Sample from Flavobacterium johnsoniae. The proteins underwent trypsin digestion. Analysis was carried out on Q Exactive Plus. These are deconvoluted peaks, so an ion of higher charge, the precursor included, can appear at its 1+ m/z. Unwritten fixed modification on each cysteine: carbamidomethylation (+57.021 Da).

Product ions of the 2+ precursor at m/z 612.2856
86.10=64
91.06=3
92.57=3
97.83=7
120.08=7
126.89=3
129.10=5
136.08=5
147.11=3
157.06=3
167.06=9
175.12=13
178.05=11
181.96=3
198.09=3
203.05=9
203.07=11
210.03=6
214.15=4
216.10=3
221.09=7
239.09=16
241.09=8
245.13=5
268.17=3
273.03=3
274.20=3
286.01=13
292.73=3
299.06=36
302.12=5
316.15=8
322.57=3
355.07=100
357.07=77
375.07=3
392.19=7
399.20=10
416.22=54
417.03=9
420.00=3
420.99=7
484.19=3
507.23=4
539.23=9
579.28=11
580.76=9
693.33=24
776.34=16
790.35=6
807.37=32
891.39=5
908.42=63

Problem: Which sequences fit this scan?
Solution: SDITNNYPGSR - almost certain, 99%

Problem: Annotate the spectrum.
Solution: 86.10 [imm(L/I)] | 908.42 [y8] | 416.22 [y4] | 807.37 [y7] | 693.33 [y6] | 175.12 [y1] | 579.28 [y5] | 203.07 [b2] | 399.20 [y4-NH3] | 316.15 [b3] | 790.35 [b7-H2O] | 891.39 [y8-NH3] | 136.08 [imm(Y)] | 245.13 [y2-NH3] | 216.10 [internal TN] | 198.09 [internal TN-H2O]

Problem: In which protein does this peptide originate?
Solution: Protein involved in gliding motility SprE (SAMN05444388_101895, A0A1M5HKA0), residues 641 to 651.